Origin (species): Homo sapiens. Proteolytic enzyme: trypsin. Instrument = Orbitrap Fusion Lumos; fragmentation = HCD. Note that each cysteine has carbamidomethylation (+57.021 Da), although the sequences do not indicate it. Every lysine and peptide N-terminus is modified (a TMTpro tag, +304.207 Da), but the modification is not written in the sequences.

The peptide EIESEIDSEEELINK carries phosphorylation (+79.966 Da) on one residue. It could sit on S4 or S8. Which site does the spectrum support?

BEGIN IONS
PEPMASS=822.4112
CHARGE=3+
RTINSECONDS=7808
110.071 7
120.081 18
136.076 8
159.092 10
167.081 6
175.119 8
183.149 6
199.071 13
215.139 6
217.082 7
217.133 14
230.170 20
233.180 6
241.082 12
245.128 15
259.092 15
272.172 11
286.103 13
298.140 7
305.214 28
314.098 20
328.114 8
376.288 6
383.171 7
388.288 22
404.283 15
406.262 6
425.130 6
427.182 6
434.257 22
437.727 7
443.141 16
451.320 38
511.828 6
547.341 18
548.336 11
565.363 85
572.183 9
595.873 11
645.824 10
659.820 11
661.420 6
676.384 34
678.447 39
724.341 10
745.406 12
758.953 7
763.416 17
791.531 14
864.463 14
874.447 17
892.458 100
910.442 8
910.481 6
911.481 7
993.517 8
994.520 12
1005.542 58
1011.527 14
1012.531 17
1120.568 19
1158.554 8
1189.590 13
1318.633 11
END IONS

A modification at S8 accounts for b5 at 892.458, b6 at 1005.542 and b7 at 1120.568, whereas one at S4 does not. Modified at S8: EIESEIDS(+79.97)EEELINK.

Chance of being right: 99%
Fragment annotation: y1 = 451.32; y2 = 565.36; y3 = 678.45; y4 = 791.53; b1 = 434.26; b2 = 547.34; b3 = 676.38; b4 = 763.42; b5 = 892.46; b6 = 1005.54; b7 = 1120.57; y2-NH3 = 548.34; y3-NH3 = 661.42; b4-H2O = 745.41; b5-H2O = 874.45; b8-H3PO4 = 1189.59; b9-H3PO4 = 1318.63; a1 = 406.26; a5 = 864.46; internal ES-H2O = 199.07; internal ES = 217.08; internal EE-H2O = 241.08; internal EE = 259.09; whole tag = 305.21